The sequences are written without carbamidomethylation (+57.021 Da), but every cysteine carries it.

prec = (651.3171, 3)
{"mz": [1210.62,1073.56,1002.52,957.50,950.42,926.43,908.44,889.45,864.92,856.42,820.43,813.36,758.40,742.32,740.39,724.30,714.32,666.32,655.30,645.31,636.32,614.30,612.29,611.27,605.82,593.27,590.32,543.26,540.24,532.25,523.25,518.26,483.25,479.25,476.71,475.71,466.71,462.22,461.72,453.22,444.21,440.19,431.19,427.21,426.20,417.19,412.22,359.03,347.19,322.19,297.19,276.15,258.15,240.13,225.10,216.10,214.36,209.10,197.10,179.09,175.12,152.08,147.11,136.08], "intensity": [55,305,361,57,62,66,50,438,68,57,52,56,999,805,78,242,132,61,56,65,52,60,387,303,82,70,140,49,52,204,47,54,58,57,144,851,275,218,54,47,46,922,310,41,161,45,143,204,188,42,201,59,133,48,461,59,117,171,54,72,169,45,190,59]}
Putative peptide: HSSVEAMHAIMPAKDAEK
Probability: 99%
Lower-ranked matches: nothing close
Chemical formula: C82H134N24O27S2
Calculated monoisotopic mass: 1950.9292 Da
Precursor mass error: +0.2 ppm
Bonds covered: 13 of 17
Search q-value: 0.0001
Organism: Dreissena polymorpha
Annotated peaks: y1 147.11 | y2 276.15 | y3 347.19 | y4 462.22 | y5 590.32 | y7 758.40 | y8 889.45 | y9 1002.52 | y10 1073.56 | y11 1210.62 | y11^2 605.82 | b2 225.10 | b5 540.24 | b6 611.27 | b7 742.32 | b8^2 440.19 | b9 950.42 | b9^2 475.71 | b10^2 532.25 | y2-H2O 258.15 | y4-H2O 444.21 | y7-H2O 740.39 | b6-H2O 593.27 | b7-H2O 724.30 | b8-H2O^2 431.19 | b9-H2O^2 466.71 | b10-H2O^2 523.25 | a2 197.10 | a7 714.32 | p-H2O^3 645.31 | int. HA 209.10 | int. PAK 297.19 | int. HAI 322.19 | int. PAKD 412.22 | int. PAKDAE 612.29

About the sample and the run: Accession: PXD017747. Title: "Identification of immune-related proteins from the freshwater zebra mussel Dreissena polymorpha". The sample derives from Dreissena polymorpha. The proteins had been digested by trypsin. Instrument: Q Exactive HF.